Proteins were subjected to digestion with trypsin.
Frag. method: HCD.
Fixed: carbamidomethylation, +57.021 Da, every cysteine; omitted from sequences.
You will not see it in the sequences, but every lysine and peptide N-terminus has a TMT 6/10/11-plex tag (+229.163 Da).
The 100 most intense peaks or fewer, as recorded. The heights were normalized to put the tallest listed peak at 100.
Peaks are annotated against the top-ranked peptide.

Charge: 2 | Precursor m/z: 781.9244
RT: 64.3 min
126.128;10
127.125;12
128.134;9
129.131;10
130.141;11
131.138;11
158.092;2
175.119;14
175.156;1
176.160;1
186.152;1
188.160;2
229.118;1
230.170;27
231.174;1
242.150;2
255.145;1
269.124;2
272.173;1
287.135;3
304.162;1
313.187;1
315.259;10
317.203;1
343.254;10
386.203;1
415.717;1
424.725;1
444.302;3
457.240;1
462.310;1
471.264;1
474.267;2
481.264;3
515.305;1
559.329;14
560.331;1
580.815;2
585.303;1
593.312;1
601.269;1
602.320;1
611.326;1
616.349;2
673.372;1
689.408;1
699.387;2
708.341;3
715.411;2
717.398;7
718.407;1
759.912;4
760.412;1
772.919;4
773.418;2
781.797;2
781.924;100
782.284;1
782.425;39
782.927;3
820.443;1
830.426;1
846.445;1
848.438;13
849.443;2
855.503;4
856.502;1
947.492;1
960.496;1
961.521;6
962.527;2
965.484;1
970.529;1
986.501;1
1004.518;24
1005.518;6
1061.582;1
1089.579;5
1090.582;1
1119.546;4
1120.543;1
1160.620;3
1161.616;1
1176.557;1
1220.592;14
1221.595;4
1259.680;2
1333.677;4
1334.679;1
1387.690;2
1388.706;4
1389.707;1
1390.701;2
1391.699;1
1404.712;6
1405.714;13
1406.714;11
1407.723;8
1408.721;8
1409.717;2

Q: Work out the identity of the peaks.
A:
y1 175.119
y2 304.162
y4 474.267
y5 602.320
y6 715.411
y7 846.445
y8 947.492
y9 1004.518
y10 1119.546
y11 1220.592
b1 343.254
b2 444.302
b3 559.329
b4 616.349
b5 717.398
b6 848.438
b7 961.521
b8 1089.579
b9 1160.620
b10 1259.680
y1-NH3 158.092
y2-NH3 287.135
y3-NH3 386.203
y4-NH3 457.240
y5-NH3 585.303
y9-H2O 986.501
b5-H2O 699.387
b6-H2O 830.426
a1 315.259
a6 820.443
a8 1061.582
parent-H2O++ 772.919
parent++ 781.924
int(VE) 229.118
int(LQ) 242.150
int(LQA) 313.187
whole tag 230.170
reporter ion 126.128
reporter ion 127.125
reporter ion 128.134
reporter ion 129.131
reporter ion 130.141
reporter ion 131.138
whole tag M+1 231.174
b3 M+1 560.331
b5 M+1 718.407
parent-H2O++ M+1 773.418
parent++ M+1 782.425
parent++ M+2 782.927
b6 M+1 849.443
b7 M+1 962.527
y9 M+1 1005.518
b8 M+1 1090.582
y10 M+1 1120.543
b9 M+1 1161.616
y11 M+1 1221.595

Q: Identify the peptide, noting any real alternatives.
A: ITDGTMLQAVER
Reliability: 0.99

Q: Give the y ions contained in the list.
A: y1, y2, y4, y5, y6, y7, y8, y9, y10 and y11.